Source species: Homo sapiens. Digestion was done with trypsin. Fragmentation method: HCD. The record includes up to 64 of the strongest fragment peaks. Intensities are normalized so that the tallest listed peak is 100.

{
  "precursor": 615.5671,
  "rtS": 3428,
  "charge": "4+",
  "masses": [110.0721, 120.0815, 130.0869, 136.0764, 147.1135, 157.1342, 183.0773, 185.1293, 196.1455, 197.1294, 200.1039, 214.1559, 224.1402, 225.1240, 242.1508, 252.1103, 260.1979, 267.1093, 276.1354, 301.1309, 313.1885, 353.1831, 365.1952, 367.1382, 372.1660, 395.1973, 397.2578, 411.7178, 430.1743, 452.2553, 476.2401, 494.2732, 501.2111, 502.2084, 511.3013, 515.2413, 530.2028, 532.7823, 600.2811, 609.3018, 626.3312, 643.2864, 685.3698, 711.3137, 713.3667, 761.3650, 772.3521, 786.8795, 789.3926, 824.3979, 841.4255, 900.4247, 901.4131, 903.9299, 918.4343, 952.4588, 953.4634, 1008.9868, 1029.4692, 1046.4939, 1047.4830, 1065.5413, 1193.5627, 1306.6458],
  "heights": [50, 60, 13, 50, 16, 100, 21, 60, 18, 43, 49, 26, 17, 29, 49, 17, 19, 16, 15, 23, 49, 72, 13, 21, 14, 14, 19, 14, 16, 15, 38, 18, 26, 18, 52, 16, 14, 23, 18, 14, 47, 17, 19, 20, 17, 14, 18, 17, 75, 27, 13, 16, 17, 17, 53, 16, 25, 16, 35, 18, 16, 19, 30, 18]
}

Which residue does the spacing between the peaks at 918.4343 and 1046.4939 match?
The gap amounts to 128.0596; the matching residue is glutamine (Q) at residue mass 128.0586.

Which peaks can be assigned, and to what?
mz,ion
157.1342,a(2)
789.3926,y(6)
120.0815,Imm-F
185.1293,b(2)
918.4343,y(7)
511.3013,y(4)
110.0721,Imm-H
136.0764,Imm-Y
242.1508,internal QL
200.1039,internal AQ
313.1885,b(3)
626.3312,y(5)
1029.4692,y(8)-NH3
1193.5627,y(9)
501.2111,internal AYHQ[Deamidated]
214.1559,internal QL-CO
953.4634,y(15) 2+
301.1309,internal YH
367.1382,internal DNH
397.2578,y(3)
260.1979,y(2)
1306.6458,y(10)
1046.4939,y(8)
494.2732,y(4)-NH3
786.8795,y(12) 2+
901.4131,y(7)-NH3
903.9299,y(14) 2+
252.1103,internal NH
515.2413,y(8)-NH3 2+
900.4247,y(7)-H2O
147.1135,y(1)
1008.9868,y(16)-NH3 2+
267.1093,internal HQ[Deamidated]
430.1743,internal YHQ[Deamidated]
276.1354,internal FQ
530.2028,internal YDNH
372.1660,internal AYH
395.1973,y(6) 2+
609.3018,y(5)-NH3
365.1952,internal NHI
130.0869,y(1)-NH3

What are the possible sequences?
LAQLQVAYHQ[Deamidated]LFQEYDNHIK (near certain, 98%)

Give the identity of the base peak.
Ion: a(2). m/z: 157.1342. Corresponds to the first 2 residues (LA), charge 1+, minus CO.

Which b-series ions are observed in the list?
b2 and b3.

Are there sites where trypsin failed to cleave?
No.

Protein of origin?
NF-kappa-B essential modulator (IKBKG, Q9Y6K9), residues 227 to 246.